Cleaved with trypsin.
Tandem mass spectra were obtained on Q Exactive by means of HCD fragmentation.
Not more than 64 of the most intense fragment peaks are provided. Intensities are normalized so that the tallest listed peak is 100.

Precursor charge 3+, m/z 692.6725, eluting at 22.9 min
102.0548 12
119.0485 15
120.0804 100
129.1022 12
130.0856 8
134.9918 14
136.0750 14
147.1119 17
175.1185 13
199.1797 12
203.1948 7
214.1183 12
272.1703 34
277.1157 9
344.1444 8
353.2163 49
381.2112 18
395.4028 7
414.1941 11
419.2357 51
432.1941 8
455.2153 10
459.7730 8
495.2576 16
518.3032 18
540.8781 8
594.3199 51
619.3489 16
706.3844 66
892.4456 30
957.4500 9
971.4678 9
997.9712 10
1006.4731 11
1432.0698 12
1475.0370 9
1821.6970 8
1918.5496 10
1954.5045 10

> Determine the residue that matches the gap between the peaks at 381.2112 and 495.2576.
Gap of 114.0464 observed, consistent with residue mass 114.0429 for asparagine (N).

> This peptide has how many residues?
Residues: 19.

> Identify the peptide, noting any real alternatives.
(pyro)-QGLVNVEAFENGESTVFPR
Estimated confidence: 0.99

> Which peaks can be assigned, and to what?
E immonium = 102.0548, F immonium = 120.0804, y1 = 175.1185, internal VN = 214.1183, y2 = 272.1703, internal FE = 277.1157, a4 = 353.2163, b4 = 381.2112, internal NVEA = 414.1941, y3 = 419.2357, b5 = 495.2576, y4 = 518.3032, b6 = 594.3199, y5 = 619.3489, y6 = 706.3844, y8 = 892.4456, y9 = 1006.4731

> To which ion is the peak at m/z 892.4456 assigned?
That's y8 at m/z 892.4456, in other words the last 8 residues (GESTVFPR), charge 1+.

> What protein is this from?
phosphoenolpyruvate carboxykinase (ATP) (DDB_G0290857, Q54FH4, Dictyostelium discoideum), residues 48 to 66.

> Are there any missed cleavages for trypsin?
No missed cleavages.